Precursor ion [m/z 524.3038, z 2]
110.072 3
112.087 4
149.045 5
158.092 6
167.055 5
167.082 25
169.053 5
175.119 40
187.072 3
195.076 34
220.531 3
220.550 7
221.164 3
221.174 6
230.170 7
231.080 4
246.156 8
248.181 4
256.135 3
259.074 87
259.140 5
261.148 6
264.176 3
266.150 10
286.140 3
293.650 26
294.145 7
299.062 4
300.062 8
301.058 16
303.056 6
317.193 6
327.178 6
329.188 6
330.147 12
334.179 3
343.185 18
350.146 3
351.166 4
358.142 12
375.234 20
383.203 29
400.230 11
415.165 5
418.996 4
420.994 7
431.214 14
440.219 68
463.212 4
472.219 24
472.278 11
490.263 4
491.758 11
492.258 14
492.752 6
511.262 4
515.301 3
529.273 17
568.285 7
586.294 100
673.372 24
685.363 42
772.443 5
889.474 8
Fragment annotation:
175.119,y1 +R
375.234,y3 +VT
490.263,y4 +D
673.372,b4
772.443,b5 +V
158.092,y1-NH3
259.140,y2-NH3
515.301,p-H2O(2+)
112.087,immonium R-NH3
230.170,intact tag
Sequence: (tmt)-KAEDVTR
Chance of being right: 30%
Lower-ranked matches: K(tmt)AEDVTR (prob. 25%)
Observed mass: 1046.593 Da

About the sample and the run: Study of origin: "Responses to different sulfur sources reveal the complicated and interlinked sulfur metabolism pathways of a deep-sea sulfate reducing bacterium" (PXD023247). The sample was taken from Oceanidesulfovibrio marinus. Experimental condition: run type: fraction series; strain: CS1; material: cells. Proteolysis was carried out with trypsin. Instrument: Q Exactive Plus; fragmentation: HCD.